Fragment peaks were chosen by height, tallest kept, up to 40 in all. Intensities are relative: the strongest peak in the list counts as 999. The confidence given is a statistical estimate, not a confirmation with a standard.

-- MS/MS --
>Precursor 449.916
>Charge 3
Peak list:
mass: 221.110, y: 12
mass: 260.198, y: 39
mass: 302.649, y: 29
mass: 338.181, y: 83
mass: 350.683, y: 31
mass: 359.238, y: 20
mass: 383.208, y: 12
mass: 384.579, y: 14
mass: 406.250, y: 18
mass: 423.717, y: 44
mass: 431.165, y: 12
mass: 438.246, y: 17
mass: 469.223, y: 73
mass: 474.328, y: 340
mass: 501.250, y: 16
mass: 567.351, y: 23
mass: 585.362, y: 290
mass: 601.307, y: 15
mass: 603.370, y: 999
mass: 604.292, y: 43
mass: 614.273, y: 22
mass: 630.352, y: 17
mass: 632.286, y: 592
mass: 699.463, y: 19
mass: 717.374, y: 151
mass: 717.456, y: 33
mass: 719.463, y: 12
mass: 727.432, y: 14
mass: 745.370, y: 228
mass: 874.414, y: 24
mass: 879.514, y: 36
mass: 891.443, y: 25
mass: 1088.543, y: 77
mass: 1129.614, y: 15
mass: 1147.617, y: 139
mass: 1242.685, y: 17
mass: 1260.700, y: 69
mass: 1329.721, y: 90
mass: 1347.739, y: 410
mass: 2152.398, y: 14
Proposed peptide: SLHMYLEK[hydroxyisobutyryl]LK - very likely, 90%
Modifications: hydroxyisobutyrylation on K8
Calculated mass: 1346.7268 Da
Backbone bonds with an ion: 8 of 9
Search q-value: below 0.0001
Protein match: Enoyl-CoA delta isomerase 1, mitochondrial (Eci1, P42125)
Protein positions: 276-285
Interpreted peaks:
m/z 260.20: y2
m/z 474.33: y3
m/z 603.37: y4
m/z 879.51: y6
m/z 1147.62: y8
m/z 383.21: y8(3+)
m/z 1260.70: y9
m/z 338.18: b3
m/z 469.22: b4
m/z 632.29: b5
m/z 745.37: b6
m/z 874.41: b7
m/z 1088.54: b8
m/z 585.36: y4-18
m/z 1129.61: y8-18
m/z 1242.69: y9-18
m/z 614.27: b5-18
m/z 604.29: a5
m/z 717.37: a6
m/z 1347.74: prec

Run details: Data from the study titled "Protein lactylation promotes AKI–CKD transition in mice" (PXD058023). Material from Mus musculus was analysed. Recorded for this sample: material: kidney. Protease for the digest: trypsin. Data were collected on timsTOF Pro. Fragment peaks have been charge-reduced to 1+ wherever their charge could be determined.